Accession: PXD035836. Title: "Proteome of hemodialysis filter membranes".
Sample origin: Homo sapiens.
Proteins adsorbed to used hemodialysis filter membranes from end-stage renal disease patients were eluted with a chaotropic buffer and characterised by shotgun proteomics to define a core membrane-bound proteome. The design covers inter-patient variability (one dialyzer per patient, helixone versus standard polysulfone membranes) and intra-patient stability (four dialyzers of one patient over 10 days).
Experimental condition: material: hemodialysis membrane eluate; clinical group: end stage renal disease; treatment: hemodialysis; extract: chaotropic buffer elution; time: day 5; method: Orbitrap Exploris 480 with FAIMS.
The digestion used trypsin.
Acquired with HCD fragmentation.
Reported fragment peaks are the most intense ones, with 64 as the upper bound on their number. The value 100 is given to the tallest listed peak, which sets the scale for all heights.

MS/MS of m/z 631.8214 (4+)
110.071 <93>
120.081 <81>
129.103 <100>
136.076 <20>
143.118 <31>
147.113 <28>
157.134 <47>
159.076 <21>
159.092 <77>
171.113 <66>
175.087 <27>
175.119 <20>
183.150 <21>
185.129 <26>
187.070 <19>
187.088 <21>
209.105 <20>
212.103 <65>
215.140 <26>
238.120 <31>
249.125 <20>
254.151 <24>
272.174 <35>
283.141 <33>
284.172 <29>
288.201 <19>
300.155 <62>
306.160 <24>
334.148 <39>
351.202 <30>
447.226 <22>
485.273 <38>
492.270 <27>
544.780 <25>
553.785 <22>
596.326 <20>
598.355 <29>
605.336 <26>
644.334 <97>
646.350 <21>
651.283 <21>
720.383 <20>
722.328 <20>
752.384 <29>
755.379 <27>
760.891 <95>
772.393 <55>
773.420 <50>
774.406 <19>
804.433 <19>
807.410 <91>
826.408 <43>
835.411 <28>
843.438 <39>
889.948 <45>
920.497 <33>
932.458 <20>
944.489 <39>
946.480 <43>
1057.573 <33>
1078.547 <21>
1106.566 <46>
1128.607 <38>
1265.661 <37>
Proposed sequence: LGEFWLGNDNIHALTAQGT[-18.0106]SELR
Confidence: 40%
Next best: LGEFWLGNDNIHALTAQGTS[-18.0106]ELR, probability 25%; LGEFWLGNDNIHALTAQGTSE[-18.0106]LR, probability 20%
Protein match: Ficolin-2 (FCN2, Q15485)
Residues: 170-192
Precursor neutral mass: 2523.256 Da
Peaks accounted for (best match):
mz,ion
175.119,y1 +R
288.201,y2 +L
644.334,y6
772.393,y7 +Q
843.438,y8 +A
944.489,y9 +T
1057.573,y10 +L
1128.607,y11 +A
1265.661,y12 +H
889.948,y17^2+
946.480,y18^2+ +L
171.113,b2 +LG
300.155,b3 +E
447.226,b4 +F
755.379,y7-17
826.408,y8-17
932.458,b17-17^2+
143.118,a2
157.134,internal AL-28
159.076,internal GE-28
185.129,internal AL
187.070,internal GE
209.105,internal HA
215.140,internal LT
110.071,immonium H
120.081,immonium F
159.092,immonium W